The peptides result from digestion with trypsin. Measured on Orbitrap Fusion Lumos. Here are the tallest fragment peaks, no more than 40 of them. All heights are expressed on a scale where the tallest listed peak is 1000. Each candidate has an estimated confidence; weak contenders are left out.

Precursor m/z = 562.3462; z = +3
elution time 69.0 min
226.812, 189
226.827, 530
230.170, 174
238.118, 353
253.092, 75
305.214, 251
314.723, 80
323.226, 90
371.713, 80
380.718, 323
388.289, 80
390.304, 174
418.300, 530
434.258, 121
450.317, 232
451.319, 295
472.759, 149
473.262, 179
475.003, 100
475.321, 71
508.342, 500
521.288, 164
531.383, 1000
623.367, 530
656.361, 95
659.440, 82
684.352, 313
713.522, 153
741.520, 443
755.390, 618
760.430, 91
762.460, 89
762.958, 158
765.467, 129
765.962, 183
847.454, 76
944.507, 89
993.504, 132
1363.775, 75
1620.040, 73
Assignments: {"451.319": "y1 +K(tmtpro)", "508.342": "y2 +G", "623.367": "y3 +N(deam)", "760.430": "y4 +H", "380.718": "y4++", "847.454": "y5 +S", "944.507": "y6 +P", "472.759": "y6++", "418.300": "b1 +(tmtpro)-L", "531.383": "b2 +L", "741.520": "b4 +PL", "390.304": "a1", "713.522": "a4", "253.092": "int. HN(deam)", "305.214": "tag ion"}
Match: (tmtpro)-LLPLPSHN(deam)GK(tmtpro) (prob. 0.99)
Modified residues: a TMTpro tag on the N-terminus, deamidation on N8 and a TMTpro tag on K10 | Chemical formula: C65[13C]14H131N15[15N]4O20 | Calculated monoisotopic mass: 1684.0169 Da | Error: -0.1 ppm | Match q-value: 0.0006 | Taxon: Bdellovibrio bacteriovorus | Neutral mass: 1684.017 Da